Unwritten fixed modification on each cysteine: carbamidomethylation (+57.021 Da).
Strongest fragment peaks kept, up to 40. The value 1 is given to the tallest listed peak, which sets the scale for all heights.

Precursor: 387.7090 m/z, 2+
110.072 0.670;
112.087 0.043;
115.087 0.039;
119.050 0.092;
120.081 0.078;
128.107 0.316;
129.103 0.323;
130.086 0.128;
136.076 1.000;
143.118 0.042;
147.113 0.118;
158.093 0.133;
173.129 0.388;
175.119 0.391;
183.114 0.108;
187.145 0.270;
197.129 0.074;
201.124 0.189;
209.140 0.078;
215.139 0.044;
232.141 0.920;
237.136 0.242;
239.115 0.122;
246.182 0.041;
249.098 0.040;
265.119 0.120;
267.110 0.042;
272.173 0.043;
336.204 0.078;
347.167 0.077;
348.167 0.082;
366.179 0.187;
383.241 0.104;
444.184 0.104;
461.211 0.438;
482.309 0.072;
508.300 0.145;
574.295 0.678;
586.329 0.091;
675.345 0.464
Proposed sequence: VTLNDGR
Reliability: very strong
Modifications: none; Chemical formula: C31H55N11O12; Theoretical neutral mass: 773.4032 Da; Mass error: +0.4 ppm; Share of listed intensity explained: 50%; Cleavages seen: 6 of 6; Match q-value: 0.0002; Organism: Neurospora crassa; Stretches of unproven order: none
Assigned peaks:
112.087,R-NH3 immonium
158.093,y1-NH3
173.129,a2
175.119,y1
183.114,b2-H2O
187.145,internal TL-CO
197.129,internal TL-H2O
201.124,b2
215.139,internal TL
232.141,y2
347.167,y3
444.184,y4-NH3
461.211,y4
574.295,y5
675.345,y6

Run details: Origin (species): Neurospora crassa. Conditions of this sample: strain: FGSC 2489; genotype: wild type; medium: Vogel's salts, pre-grown on 2% sucrose; treatment: cellobiose; dose: 0.5%; time: 2 minute. Digestion protease: trypsin. Spectra from Q Exactive.